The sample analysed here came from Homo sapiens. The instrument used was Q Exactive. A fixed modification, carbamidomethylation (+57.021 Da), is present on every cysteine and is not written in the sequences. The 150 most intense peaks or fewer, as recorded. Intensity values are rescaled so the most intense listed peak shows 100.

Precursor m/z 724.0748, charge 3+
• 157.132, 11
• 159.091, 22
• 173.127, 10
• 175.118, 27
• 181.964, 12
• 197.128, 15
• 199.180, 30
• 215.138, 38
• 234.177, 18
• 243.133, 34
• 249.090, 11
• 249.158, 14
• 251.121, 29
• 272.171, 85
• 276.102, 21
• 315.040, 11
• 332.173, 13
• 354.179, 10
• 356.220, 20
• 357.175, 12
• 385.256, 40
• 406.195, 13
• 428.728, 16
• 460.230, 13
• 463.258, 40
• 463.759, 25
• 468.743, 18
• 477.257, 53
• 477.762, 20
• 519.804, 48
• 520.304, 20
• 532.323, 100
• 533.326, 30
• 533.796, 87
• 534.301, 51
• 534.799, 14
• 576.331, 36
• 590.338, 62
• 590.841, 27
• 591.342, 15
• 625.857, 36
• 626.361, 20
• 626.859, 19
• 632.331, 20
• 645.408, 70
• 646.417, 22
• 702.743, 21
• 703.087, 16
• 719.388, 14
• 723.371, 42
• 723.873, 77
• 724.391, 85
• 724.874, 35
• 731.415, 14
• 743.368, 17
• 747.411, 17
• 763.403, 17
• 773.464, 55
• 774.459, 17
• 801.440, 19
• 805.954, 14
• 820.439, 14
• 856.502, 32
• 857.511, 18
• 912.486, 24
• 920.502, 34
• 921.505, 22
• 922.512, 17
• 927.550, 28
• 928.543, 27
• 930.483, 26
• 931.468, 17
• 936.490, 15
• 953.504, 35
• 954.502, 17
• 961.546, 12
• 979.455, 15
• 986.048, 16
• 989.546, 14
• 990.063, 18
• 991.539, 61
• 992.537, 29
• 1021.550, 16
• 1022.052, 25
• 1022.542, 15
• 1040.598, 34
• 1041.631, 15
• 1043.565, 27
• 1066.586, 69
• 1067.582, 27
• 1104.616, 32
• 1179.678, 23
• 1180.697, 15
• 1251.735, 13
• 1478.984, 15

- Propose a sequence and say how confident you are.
  #1 KAEEREPLIIAM[+15.9949]QIFLPR - 99%

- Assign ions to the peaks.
  175.118 y(1); 272.171 y(2); 385.256 y(3); 532.323 y(4); 645.408 y(5); 773.464 y(6); 920.502 y(7); 991.539 y(8); 1104.616 y(9); 986.048 y(16)^2; 1021.550 y(17)^2; 743.368 b(6); 953.504 b(8); 477.257 b(8)^2; 1066.586 b(9); 533.796 b(9)^2; 1179.678 b(10); 590.338 b(10)^2; 625.857 b(11)^2; 763.403 b(13)^2; 856.502 y(7)-CH4SO; 927.550 y(8)-CH4SO; 468.743 b(8)-NH3^2; 989.546 b(17)-H2O^2; 702.743 p-CH4SO^3; 276.102 int(M[+15.9949]Q); 477.762 b(8)^2 13C; 533.326 y(4) 13C; 534.301 b(9)^2 13C; 534.799 b(9)^2 13C2; 590.841 b(10)^2 13C; 591.342 b(10)^2 13C2; 626.361 b(11)^2 13C; 626.859 b(11)^2 13C2; 646.417 y(5) 13C; 703.087 p-CH4SO^3 13C; 774.459 y(6) 13C; 857.511 y(7)-CH4SO 13C; 921.505 y(7) 13C; 922.512 y(7) 13C2; 928.543 y(8)-CH4SO 13C; 954.502 b(8) 13C; 990.063 b(17)-H2O^2 13C; 992.537 y(8) 13C; 1022.052 y(17)^2 13C; 1022.542 y(17)^2 13C2; 1067.582 b(9) 13C; 1180.697 b(10) 13C

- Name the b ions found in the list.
  b6, b8, b9, b10, b11 and b13.

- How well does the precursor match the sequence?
  Theory gives m/z 724.0733; the error is then +2.1 ppm.

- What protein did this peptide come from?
  Importin-8 (IPO8, O15397), residues 164 to 181.

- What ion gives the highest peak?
  The peak at m/z 532.323 comes from y(4), that is, the last 4 residues (FLPR), charge 1+.